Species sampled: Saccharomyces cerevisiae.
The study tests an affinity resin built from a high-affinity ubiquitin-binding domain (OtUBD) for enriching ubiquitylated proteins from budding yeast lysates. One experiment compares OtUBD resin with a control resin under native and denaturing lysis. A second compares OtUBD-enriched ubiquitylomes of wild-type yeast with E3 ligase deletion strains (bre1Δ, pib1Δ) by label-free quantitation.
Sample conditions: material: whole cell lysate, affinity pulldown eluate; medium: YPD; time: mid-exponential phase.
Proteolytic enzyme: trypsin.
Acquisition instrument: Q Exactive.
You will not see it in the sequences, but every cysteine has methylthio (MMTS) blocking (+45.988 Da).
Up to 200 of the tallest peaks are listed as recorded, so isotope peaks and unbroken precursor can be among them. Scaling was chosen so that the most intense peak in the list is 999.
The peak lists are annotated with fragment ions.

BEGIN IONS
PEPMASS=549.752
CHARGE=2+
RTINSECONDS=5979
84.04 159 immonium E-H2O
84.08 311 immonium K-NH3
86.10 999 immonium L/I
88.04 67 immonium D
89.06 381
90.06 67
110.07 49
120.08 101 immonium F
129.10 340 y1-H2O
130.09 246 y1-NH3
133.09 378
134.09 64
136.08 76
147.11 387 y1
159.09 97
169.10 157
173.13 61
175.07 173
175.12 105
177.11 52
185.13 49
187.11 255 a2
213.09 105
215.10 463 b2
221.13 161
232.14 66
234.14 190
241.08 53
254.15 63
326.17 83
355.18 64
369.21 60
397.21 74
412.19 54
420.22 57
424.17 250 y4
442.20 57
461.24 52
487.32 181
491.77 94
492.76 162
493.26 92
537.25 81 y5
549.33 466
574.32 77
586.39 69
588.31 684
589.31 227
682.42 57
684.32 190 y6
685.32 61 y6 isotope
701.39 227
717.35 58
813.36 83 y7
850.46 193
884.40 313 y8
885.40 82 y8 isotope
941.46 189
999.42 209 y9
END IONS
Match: VDAEFIGCAK
Reliability: 99%
Chemical formula: C47H75N11O15S2 | Bond coverage: 7 of 9 | Taxon: Saccharomyces cerevisiae | Precursor neutral mass: 1097.489 Da